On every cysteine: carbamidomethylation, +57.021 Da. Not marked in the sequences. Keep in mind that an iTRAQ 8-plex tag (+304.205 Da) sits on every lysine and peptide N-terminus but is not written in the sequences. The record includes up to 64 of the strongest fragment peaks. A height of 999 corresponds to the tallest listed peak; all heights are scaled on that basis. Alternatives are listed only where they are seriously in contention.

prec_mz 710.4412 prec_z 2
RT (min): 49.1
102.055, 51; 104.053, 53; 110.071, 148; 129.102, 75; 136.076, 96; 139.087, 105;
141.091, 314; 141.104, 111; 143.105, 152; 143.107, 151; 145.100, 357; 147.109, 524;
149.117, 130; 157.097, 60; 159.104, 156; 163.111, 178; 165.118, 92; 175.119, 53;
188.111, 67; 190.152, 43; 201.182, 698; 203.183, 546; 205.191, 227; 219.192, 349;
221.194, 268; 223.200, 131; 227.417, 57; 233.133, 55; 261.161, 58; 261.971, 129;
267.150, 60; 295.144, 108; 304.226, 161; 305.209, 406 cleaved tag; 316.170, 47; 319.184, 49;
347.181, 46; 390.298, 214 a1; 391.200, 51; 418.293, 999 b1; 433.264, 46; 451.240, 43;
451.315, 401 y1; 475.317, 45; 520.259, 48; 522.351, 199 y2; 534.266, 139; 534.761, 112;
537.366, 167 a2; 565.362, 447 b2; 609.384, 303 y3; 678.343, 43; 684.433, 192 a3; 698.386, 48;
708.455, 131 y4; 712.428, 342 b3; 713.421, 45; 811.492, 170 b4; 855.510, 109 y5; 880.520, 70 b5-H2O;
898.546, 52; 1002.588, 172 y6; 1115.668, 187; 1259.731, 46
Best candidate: IFFVSAK
ID confidence: 99%
Precursor mass error: -4.8 ppm
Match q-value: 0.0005

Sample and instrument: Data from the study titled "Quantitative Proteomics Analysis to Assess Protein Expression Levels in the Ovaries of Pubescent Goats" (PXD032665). The sample material stems from Capra hircus. Recorded for this sample: strain: Anhui white goat; material: ovary; itraq mix: prepubertal and pubertal ovaries. Proteolysis was carried out with trypsin. Instrument for these spectra: Q Exactive HF.